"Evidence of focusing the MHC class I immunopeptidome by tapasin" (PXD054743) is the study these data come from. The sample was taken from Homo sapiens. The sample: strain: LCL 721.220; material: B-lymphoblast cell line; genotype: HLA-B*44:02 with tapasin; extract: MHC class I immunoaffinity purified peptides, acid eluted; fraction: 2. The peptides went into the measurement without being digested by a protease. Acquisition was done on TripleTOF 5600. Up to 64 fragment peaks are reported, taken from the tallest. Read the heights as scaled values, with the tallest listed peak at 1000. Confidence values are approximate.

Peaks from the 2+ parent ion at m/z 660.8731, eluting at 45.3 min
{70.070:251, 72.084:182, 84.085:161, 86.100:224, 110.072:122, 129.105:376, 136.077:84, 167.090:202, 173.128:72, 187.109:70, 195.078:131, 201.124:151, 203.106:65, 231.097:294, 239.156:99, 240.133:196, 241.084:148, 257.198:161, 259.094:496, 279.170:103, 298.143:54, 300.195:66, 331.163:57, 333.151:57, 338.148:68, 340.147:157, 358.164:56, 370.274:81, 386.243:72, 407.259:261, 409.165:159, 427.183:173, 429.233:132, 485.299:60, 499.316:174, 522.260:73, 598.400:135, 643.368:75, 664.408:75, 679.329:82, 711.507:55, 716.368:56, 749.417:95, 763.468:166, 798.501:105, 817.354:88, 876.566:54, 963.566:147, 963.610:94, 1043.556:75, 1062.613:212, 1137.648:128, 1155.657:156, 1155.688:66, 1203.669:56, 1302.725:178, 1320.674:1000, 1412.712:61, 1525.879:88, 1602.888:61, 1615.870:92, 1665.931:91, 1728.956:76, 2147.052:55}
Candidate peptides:
* EEVSLVEKKLF	99%
Formula: C61H101N13O19; Mass error: -1.5 ppm; Intensity explained: 28%; Cleavages seen: 8 of 10; Source protein: TATA box-binding protein-associated factor RNA polymerase I subunit B (TAF1B, Q53T94); Organism: Homo sapiens; Precursor neutral mass: 1319.732 Da; Order not shown by the fragments: E7-K8
Peaks accounted for:
m/z 231.097: a2
m/z 241.084: b2-H2O
m/z 259.094: b2
m/z 279.170: y2
m/z 300.195: int VSL
m/z 340.147: b3-H2O
m/z 358.164: b3
m/z 386.243: int EKK
m/z 407.259: y3
m/z 427.183: b4-H2O
m/z 429.233: int EVSL
m/z 664.408: y5
m/z 763.468: y6
m/z 876.566: y7
m/z 1137.648: b10-H2O
m/z 1155.657: b10